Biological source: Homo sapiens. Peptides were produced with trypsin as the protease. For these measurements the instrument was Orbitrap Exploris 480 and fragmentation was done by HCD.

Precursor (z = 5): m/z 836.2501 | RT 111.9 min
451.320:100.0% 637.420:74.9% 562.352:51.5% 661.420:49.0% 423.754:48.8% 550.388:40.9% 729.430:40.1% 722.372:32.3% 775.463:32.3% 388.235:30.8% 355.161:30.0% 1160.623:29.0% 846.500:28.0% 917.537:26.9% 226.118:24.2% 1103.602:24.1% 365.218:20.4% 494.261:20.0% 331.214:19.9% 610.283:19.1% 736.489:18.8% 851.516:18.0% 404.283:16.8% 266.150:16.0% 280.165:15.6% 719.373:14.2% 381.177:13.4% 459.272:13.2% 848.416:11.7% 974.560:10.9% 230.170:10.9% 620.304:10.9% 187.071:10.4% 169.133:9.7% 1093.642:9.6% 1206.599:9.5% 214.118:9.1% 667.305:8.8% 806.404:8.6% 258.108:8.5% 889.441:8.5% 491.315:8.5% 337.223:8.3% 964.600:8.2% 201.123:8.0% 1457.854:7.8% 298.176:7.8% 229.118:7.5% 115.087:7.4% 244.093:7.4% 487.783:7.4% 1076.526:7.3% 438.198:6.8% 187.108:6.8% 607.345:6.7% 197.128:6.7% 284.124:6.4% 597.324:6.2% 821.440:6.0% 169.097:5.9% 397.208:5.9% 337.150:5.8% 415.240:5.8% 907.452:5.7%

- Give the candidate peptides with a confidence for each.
  [TMTpro]-VSAVNAAGEGPPGETQPVTVAEPQEPPAVELDVSVK[TMTpro]
Estimated confidence: very strong

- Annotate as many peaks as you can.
  m/z 451.320: y1+
m/z 550.388: y2+
m/z 637.420: y3+
m/z 736.489: y4+
m/z 851.516: y5+
m/z 964.600: y6+
m/z 1093.642: y7+
m/z 1457.854: y11+
m/z 729.430: y11++
m/z 404.283: b1+
m/z 491.315: b2+
m/z 562.352: b3+
m/z 661.420: b4+
m/z 775.463: b5+
m/z 846.500: b6+
m/z 917.537: b7+
m/z 974.560: b8+
m/z 1103.602: b9+
m/z 1160.623: b10+
m/z 169.097: internal-PA
m/z 169.133: internal-PV-CO
m/z 187.071: internal-GE
m/z 187.108: internal-VS
m/z 197.128: internal-PV
m/z 201.123: internal-VT
m/z 214.118: internal-VN
m/z 226.118: internal-QP
m/z 229.118: internal-VE
m/z 244.093: internal-GEG
m/z 258.108: internal-QE
m/z 266.150: internal-PPA
m/z 280.165: internal-PVT-H2O
m/z 284.124: internal-EGP
m/z 298.176: internal-PVT
m/z 337.150: internal-EPQ-H2O
m/z 355.161: internal-EPQ
m/z 365.218: internal-PPAV
m/z 381.177: internal-EGPP
m/z 397.208: internal-VAEP
m/z 494.261: internal-PPAVE
m/z 597.324: internal-PVTVAE
m/z 607.345: internal-PPAVEL
m/z 610.283: internal-PPGETQ
m/z 620.304: internal-PQEPPA

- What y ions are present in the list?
  y1, y2, y3, y4, y5, y6, y7 and y11.

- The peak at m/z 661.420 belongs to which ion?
  m/z 661.420 is assigned as b4+, that is, the first 4 residues (VSAV), charge 1+.

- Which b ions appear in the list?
  b1, b2, b3, b4, b5, b6, b7, b8, b9 and b10.